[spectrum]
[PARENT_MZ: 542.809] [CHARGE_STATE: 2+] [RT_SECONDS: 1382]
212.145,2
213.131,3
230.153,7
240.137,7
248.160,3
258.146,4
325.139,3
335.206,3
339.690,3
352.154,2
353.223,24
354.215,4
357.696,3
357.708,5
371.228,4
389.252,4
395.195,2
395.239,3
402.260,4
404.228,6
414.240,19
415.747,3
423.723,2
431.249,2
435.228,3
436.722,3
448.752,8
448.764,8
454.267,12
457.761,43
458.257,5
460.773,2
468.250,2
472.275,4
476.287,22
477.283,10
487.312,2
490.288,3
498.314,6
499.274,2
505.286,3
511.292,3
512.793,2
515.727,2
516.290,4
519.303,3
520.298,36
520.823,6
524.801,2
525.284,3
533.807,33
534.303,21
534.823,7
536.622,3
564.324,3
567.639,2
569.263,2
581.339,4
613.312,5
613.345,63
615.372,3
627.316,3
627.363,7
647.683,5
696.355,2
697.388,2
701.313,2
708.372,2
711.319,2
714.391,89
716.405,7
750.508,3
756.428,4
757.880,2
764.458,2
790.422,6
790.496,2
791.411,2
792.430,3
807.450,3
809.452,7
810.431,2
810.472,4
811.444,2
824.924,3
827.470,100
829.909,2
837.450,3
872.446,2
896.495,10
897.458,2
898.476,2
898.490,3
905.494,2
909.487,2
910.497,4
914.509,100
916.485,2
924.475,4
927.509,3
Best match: (+57.02)-ISLTHSLTR 70%
Precursor neutral mass: 1083.603 Da
Labelled peaks:
389.252	y3
476.287	y4
613.345	y5
714.391	y6
357.696	y6(2+)
827.470	y7
414.240	y7(2+)
914.509	y8
457.761	y8(2+)
258.146	b2
371.228	b3
472.275	b4
696.355	b6
809.452	b7
910.497	b8
810.431	y7-NH3
896.495	y8-H2O
448.752	y8-H2O(2+)
240.137	b2-H2O
353.223	b3-H2O
454.267	b4-H2O
230.153	a2
533.807	p-H2O(2+)
534.303	p-NH3(2+)

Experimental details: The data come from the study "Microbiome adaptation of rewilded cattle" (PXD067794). The sample material stems from Bos taurus. Sample conditions: material: feces; setting: rewilded free-ranging herd, forest and coastal foraging; extract: microbial cell protein, in-gel tryptic digest. The peptides result from digestion with trypsin. Instrument for these spectra: timsTOF Pro.